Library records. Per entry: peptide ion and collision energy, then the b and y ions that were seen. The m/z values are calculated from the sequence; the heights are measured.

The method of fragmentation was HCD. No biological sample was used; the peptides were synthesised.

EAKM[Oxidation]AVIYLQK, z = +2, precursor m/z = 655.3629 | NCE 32
147.1128[66] <y1>
201.0870[6] <b2>
275.1714[77] <y2>
329.1819[23] <b3>
380.2071[5] <b7^2>
388.2554[69] <y3>
461.7388[6] <b8^2>
476.2173[11] <b4>
547.2545[7] <b5>
551.3188[100] <y4>
555.3230[80] <y9^2>
590.8416[31] <y10^2>
664.4028[82] <y5>
759.4069[27] <b7>
763.4713[50] <y6>
834.5084[98] <y7>
922.4703[23] <b8>
981.5438[61] <y8>
1035.5543[13] <b9>
1109.6387[7] <y9>
1163.6129[5] <b10>

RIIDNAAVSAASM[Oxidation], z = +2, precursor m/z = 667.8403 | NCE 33
166.0532[78] <y1>
253.0853[100] <y2>
324.1224[22] <y3>
342.1954[7] <b6^2>
377.7140[11] <b7^2>
383.2765[5] <b3>
395.1595[6] <y4>
427.2481[7] <b8^2>
470.7642[11] <b9^2>
482.1915[10] <y5>
498.3035[23] <b4>
581.2599[8] <y6>
612.3464[5] <b5>
683.3835[17] <b6>
754.4206[42] <b7>
853.4890[27] <b8>
940.5211[18] <b9>
1011.5582[29] <b10>
1082.5953[43] <b11>
1169.6273[12] <b12>

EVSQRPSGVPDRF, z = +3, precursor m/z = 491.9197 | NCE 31
166.0863[3] <y1>
229.1183[6] <b2>
267.6372[24] <y4^2>
322.1874[14] <y2>
437.2143[6] <y3>
437.7245[2] <y8^2>
515.7751[11] <y9^2>
534.2671[73] <y4>
579.8044[9] <y10^2>
623.3204[100] <y11^2>
633.3355[2] <y5>
672.8546[7] <y12^2>
690.3569[5] <y6>
697.3628[2] <b6>
777.3890[2] <y7>
841.4163[2] <b8>
874.4418[9] <y8>

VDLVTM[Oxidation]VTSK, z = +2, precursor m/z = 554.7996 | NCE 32
147.1128[8] <y1>
215.1026[42] <b2>
234.1448[8] <y2>
328.1867[40] <b3>
335.1925[15] <y3>
341.6756[3] <y6^2>
391.2098[2] <y7^2>
427.2551[3] <b4>
434.2609[10] <y4>
447.7519[2] <y8^2>
581.2963[11] <y5>
675.3382[2] <b6>
682.3440[100] <y6>
781.4124[49] <y7>
894.4965[30] <y8>
962.4863[1] <b9>
1009.5234[37] <y9>

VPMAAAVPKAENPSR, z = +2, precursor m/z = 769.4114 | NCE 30
175.1190[4] <y1>
197.1284[9] <b2>
399.2061[7] <b4>
449.7407[3] <y8^2>
470.2432[9] <b5>
473.2467[2] <y4>
541.2803[37] <b6>
570.3120[3] <y11^2>
605.8306[4] <y12^2>
640.3487[19] <b7>
671.3508[3] <y13^2>
673.3264[3] <y6>
719.8772[33] <y14^2>
898.4741[100] <y8>
997.5425[15] <y9>
1068.5796[17] <y10>
1139.6167[10] <y11>
1210.6538[4] <y12>
1341.6943[4] <y13>

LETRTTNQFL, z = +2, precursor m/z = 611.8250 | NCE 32
132.1019[15] <y1>
243.1339[26] <b2>
279.1703[37] <y2>
301.1689[1] <b5^2>
344.1816[1] <b3>
408.7141[11] <b7^2>
472.7434[21] <b8^2>
500.2827[8] <b4>
546.2776[7] <b9^2>
601.3304[4] <b5>
816.4210[52] <b7>
879.4683[3] <y7>
944.4796[100] <b8>
980.5160[20] <y8>
1091.5480[10] <b9>
1109.5586[5] <y9>

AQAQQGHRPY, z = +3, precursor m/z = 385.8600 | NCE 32
136.0737[10] <imm. Y>
200.1030[54] <b2>
279.1339[62] <y2>
286.6506[11] <y4^2>
315.1613[11] <y5^2>
435.2350[43] <y3>
478.7385[13] <y8^2>
572.2939[36] <y4>
629.3154[100] <y5>
757.3740[73] <y6>
885.4326[11] <y7>

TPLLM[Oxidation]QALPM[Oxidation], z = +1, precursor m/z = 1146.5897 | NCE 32
166.0532[6] <y1>
199.1077[6] <b2>
263.1060[46] <y2>
312.1918[21] <b3>
376.1901[11] <y3>
425.2758[25] <b4>
572.3112[25] <b5>
700.3698[31] <b6>
771.4069[100] <b7>
884.4910[45] <b8>

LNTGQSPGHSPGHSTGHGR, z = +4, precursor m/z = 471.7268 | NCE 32
175.1190[3] <y1>
213.6140[1] <y4^2>
228.1343[27] <b2>
232.1404[6] <y2>
264.1379[2] <y5^2>
307.6539[8] <y6^2>
329.1819[3] <b3>
369.1993[4] <y3>
376.1833[11] <y7^2>
377.1797[7] <y11^3>
386.2034[1] <b4>
396.1869[2] <y12^3>
404.6941[4] <y8^2>
426.2208[18] <y4>
428.5378[23] <y13^3>
453.2205[26] <y9^2>
457.5485[17] <y14^3>
496.7365[26] <y10^2>
500.2346[2] <y15^3>
519.2418[13] <y16^3>
527.2685[26] <y5>
552.9244[14] <y17^3>
565.2659[19] <y11^2>
570.5961[2] <b18^3>
590.9387[4] <y18^3>
593.7767[16] <y12^2>
614.3005[39] <y6>
642.3030[100] <y13^2>
685.8190[41] <y14^2>
749.8483[3] <y15^2>
751.3594[5] <y7>
778.3591[20] <y16^2>
808.3809[5] <y8>
828.8829[2] <y17^2>
905.4337[49] <y9>
992.4656[16] <y10>
1129.5245[1] <y11>
1186.5460[2] <y12>

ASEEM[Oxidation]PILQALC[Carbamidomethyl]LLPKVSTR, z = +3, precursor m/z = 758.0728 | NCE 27
159.0764[4] <b2>
288.1190[5] <b3>
363.1987[2] <y3>
400.7531[2] <y7^2>
417.1616[8] <b4>
564.1970[12] <b5>
629.3710[6] <y11^2>
687.4148[12] <y6>
693.4003[13] <y12^2>
749.9423[18] <y13^2>
800.4988[3] <y7>
806.4844[4] <y14^2>
855.0107[100] <y15^2>
928.5284[14] <y16^2>
993.0497[9] <y17^2>
1057.5710[2] <y18^2>
1073.6135[4] <y9>
1186.6976[3] <y10>
1199.5977[3] <b11>

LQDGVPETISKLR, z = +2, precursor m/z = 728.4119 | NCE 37
175.1190[5] <y1>
242.1499[15] <b2>
288.2030[1] <y2>
357.1768[5] <b3>
414.1983[4] <b4>
416.2980[2] <y3>
472.2822[5] <y8^2>
503.3300[4] <y4>
513.2667[1] <b5>
616.4141[2] <y5>
717.4617[10] <y6>
846.5043[4] <y7>
943.5571[100] <y8>
1042.6255[3] <y9>
1099.6470[9] <y10>
1214.6740[16] <y11>

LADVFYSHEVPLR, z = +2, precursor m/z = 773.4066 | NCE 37
175.1190[25] <y1>
185.1284[26] <b2>
288.2030[2] <y2>
300.1554[100] <b3>
375.7165[17] <y6^2>
385.2558[50] <y3>
399.2238[11] <b4>
419.2325[11] <y7^2>
484.3242[46] <y4>
500.7642[9] <y8^2>
546.2922[3] <b5>
574.2984[10] <y9^2>
613.3668[30] <y5>
623.8326[3] <y10^2>
681.3461[4] <y11^2>
716.8646[2] <y12^2>
750.4257[31] <y6>
837.4577[71] <y7>
933.4465[2] <b8>
1000.5211[70] <y8>
1062.4891[3] <b9>
1147.5895[68] <y9>
1161.5575[1] <b10>
1246.6578[10] <y10>
1361.6848[13] <y11>
1432.7219[4] <y12>